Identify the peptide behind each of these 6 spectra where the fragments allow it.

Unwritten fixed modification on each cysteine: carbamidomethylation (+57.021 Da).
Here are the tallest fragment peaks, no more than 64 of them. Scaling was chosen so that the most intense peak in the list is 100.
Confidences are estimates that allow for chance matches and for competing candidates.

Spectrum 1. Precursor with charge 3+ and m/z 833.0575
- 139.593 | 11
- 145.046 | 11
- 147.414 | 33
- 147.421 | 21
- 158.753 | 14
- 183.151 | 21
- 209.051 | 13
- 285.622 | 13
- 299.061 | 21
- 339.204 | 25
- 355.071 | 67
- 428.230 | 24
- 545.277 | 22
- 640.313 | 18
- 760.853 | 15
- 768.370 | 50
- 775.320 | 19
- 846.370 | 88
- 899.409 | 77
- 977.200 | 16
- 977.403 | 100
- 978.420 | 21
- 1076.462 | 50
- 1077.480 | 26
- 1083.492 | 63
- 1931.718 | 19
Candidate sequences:
* (carb)-RLDPDQMPSPIQVMADDQQNR | 0.85
Elemental formula: C101H165N33O37S2 | Calculated monoisotopic mass: 2496.1486 Da | Explained intensity: 65% | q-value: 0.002 | Stretches of unproven order: R1-D3, P4-D5, P8-S9, P10-Q12, Q18-R21
Annotated peaks:
977.403  y8
846.370  y7
899.409  b7
1083.492  b9
1076.462  y9
768.370  b6
339.204  internal PIQ
428.230  b3
545.277  y4
978.420  y17-17^2
775.320  y6
640.313  b5

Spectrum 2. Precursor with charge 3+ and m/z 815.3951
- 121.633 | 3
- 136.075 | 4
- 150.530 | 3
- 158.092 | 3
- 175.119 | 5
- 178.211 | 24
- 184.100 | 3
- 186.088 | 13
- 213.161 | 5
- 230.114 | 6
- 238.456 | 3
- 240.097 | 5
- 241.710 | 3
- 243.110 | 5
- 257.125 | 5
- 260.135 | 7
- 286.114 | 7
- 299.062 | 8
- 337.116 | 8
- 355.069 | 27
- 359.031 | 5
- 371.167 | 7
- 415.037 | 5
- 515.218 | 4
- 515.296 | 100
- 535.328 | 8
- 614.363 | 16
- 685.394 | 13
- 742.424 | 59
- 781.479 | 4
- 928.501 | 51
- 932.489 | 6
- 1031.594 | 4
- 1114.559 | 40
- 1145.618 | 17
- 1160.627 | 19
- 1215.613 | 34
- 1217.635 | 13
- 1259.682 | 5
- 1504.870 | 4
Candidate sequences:
* GGGAGAGGAAGGACAGCALVVGAADALAGR as its M+1 isotope | 0.35
Annotated peaks:
371.167  b6
175.119  y1
243.110  b4
158.092  y1-17

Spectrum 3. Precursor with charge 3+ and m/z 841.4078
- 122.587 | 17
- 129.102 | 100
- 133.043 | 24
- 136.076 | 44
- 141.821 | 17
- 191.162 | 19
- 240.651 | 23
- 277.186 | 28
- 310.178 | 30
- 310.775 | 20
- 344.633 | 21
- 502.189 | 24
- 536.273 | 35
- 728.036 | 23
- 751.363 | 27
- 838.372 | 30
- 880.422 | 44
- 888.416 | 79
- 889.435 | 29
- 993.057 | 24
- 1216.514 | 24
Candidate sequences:
* KLEGYCSPEDVQLIHQSPEYK as its M+2 isotope | 0.90
Elemental formula: C111H170N28O37S | Calculated monoisotopic mass: 2519.2002 Da | Explained intensity: 54% | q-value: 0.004 | Stretches of unproven order: K1-S7, P8-I14, Q16-S17, P18-E19, Y20-K21
Annotated peaks:
129.102  y1-18
888.416  y7
136.076  imm(Y)
536.273  y4
838.372  b7
310.178  y2
751.363  y6
133.043  imm(C(cam))

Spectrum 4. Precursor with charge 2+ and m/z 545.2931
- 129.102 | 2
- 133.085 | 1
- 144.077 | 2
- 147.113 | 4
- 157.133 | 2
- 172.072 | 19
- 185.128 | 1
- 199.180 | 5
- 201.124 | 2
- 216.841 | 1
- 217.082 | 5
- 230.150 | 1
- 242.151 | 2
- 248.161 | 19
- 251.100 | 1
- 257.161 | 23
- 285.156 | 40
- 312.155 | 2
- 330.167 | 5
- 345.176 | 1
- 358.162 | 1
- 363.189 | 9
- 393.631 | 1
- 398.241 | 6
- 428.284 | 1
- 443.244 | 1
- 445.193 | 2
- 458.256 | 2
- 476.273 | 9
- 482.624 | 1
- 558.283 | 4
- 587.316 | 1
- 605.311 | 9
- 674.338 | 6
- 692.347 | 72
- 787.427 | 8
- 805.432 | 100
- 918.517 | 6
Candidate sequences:
* (carb)-GAILSELDTK | 0.90
Elemental formula: C46H80N12O18 | Calculated monoisotopic mass: 1088.5714 Da | Explained intensity: 94% | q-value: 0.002 | Stretches of unproven order: G1-A2
Annotated peaks:
805.432  y7
692.347  y6
285.156  b3
257.161  a3
172.072  b2
248.161  y2
605.311  y5
476.273  y4
363.189  y3
787.427  y7-18
398.241  b4
674.338  y6-18
918.517  y8
330.167  internal LSE
217.082  internal SE
147.113  y1
129.102  y1-18
157.133  internal AI-28
144.077  a2
201.124  internal LS
445.193  internal SELD
312.155  internal LSE-18
345.176  y3-18
185.128  internal AI
358.162  internal ELD
230.150  y2-18

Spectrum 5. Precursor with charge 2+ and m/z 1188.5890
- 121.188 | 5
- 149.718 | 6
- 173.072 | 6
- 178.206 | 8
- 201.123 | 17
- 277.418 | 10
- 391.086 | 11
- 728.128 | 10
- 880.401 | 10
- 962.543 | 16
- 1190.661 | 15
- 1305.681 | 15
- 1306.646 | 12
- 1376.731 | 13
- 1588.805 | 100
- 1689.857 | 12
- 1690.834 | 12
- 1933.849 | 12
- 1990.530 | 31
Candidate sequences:
* SLLEGGETPDADEVFNVINSLR as its M+1 isotope | 0.90
Elemental formula: C102H163N27O38 | Calculated monoisotopic mass: 2374.1652 Da | Explained intensity: 58% | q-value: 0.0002 | Stretches of unproven order: S1-L2, L3-E7, P9-D10, E13-V14, F15-R22
Annotated peaks:
1588.805  y14
201.123  b2
962.543  y8
1190.661  y10
1305.681  y11
1376.731  y12
1689.857  y15

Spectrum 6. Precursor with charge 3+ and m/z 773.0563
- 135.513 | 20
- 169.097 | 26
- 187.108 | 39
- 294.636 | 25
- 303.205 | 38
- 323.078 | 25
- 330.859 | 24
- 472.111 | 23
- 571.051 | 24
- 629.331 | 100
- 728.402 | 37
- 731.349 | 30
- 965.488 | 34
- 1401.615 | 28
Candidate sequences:
* VSAEQESTRGPVTM(ox)VVGPGDVGK as its M+1 isotope | 0.55
Annotated peaks:
629.331  y7
187.108  b2
303.205  y3
728.402  y8
965.488  y19^2
169.097  b2-18

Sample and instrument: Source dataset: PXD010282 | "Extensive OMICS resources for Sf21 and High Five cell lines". The study covers Spodoptera frugiperda and Trichoplusia ni. Enzyme used for proteolysis: trypsin. Fragments with a clear isotope pattern were recalculated as singly charged ions.